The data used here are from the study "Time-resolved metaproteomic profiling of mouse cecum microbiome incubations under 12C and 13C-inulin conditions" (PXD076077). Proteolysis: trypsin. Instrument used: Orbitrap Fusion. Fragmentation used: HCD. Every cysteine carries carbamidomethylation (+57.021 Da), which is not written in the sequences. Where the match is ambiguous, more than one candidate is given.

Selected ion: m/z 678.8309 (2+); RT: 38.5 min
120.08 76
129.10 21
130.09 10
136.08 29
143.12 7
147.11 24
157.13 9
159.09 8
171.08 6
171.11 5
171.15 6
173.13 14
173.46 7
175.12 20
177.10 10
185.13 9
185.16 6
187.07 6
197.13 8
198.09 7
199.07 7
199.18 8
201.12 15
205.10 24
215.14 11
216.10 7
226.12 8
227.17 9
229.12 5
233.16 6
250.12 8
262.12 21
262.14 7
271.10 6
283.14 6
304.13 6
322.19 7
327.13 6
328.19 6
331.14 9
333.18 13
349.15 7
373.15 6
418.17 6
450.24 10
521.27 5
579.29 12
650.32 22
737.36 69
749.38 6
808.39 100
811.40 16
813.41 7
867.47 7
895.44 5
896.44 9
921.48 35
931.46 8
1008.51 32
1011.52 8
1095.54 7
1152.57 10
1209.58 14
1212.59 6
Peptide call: FGGSSLASAEQFR
Certainty: 0.99
Calculated mass: 1355.6470 Da
Precursor error: +0.2 ppm
Explained intensity: 60%
Observed mass: 1355.647 Da
Order not shown by the fragments: none
Peak labels:
120.08,immonium F
157.13,int. LA-CO
173.13,int. SL-CO
175.12,y1
177.10,a2
185.13,int. LA
201.12,int. SL
205.10,b2
262.12,b3
322.19,y2
331.14,b4-H2O
349.15,b4
418.17,b5-H2O
450.24,y3
579.29,y4
650.32,y5
737.36,y6
808.39,y7
921.48,y8
1008.51,y9
1095.54,y10
1152.57,y11
1209.58,y12